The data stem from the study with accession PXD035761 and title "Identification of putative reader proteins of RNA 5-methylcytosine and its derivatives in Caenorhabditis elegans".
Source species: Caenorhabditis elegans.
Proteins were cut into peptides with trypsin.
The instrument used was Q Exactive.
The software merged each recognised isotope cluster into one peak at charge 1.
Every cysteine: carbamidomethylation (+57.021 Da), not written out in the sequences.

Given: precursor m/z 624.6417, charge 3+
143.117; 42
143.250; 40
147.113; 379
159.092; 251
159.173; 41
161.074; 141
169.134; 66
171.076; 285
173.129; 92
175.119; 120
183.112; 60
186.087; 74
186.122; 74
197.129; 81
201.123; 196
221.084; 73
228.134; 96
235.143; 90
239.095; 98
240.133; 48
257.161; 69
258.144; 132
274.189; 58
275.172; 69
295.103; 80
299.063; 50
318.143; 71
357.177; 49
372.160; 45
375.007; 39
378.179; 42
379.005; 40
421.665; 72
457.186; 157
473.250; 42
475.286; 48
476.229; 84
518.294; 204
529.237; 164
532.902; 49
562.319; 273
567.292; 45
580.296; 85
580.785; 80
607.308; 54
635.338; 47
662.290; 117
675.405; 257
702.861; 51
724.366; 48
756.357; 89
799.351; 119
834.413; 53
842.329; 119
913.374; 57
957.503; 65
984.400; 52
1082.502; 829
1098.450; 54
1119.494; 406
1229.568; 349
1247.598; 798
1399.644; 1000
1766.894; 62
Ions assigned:
mz,ion
147.113,y1+
173.129,a2+
183.112,b2-H2O+
201.123,b2+
257.161,y2-H2O+
258.144,y2-NH3+
275.172,y2+
475.286,y4+
562.319,y5+
675.405,y6+
842.329,b8+
913.374,b9+
984.400,b10+
1098.450,b11+
Shortlist:
- ISVM[+15.9949]GGEQAANVLSTVQK + an aluminium ion in place of three protons (+23.958 Da) (site open)	90%
Protein's organism: Caenorhabditis elegans